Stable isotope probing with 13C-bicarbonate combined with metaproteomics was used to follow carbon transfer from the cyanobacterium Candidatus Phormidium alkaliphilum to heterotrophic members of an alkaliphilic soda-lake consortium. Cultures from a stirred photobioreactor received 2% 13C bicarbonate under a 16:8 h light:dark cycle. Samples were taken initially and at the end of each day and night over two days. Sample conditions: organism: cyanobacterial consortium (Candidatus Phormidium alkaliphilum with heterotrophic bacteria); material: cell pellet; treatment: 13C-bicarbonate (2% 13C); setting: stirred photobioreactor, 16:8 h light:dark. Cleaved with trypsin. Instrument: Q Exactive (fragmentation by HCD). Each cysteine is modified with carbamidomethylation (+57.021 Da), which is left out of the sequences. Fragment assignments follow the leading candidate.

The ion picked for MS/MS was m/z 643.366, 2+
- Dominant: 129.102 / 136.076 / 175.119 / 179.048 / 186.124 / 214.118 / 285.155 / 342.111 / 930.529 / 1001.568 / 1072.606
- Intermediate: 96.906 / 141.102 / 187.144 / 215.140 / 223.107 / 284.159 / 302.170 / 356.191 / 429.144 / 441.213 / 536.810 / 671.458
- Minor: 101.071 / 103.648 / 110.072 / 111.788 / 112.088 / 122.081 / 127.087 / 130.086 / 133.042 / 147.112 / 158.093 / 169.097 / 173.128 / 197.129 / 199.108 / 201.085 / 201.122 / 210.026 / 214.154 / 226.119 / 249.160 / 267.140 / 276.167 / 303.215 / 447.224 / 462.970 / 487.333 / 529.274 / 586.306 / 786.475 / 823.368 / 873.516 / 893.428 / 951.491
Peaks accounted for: {"y1 +R": 175.119, "y2 +K": 303.215, "y4 +AL": 487.333, "y6 +AI": 671.458, "y7 +N(deam)": 786.475, "y8 +S": 873.516, "y9 +G": 930.529, "y10 +A": 1001.568, "y11 +A": 1072.606, "y11^2": 536.810, "b2 +NV": 214.118, "b3 +A": 285.155, "b4 +A": 356.191, "y1-17": 158.093, "b3-18": 267.140, "a2": 186.124, "imm. R-17": 112.088}
Possible sequences:
1) NVAAGSN(deam)AIALKR (99%)
Mods: deamidation on N7; Molecular formula: C54H96N18O18; Calculated monoisotopic mass: 1284.7150 Da; Intensity explained: 48%; Cleavages seen: 9 of 12; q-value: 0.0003; Measured neutral mass: 1284.717 Da; Residues whose order the peaks leave open: N1-V2, A8-I9, A10-L11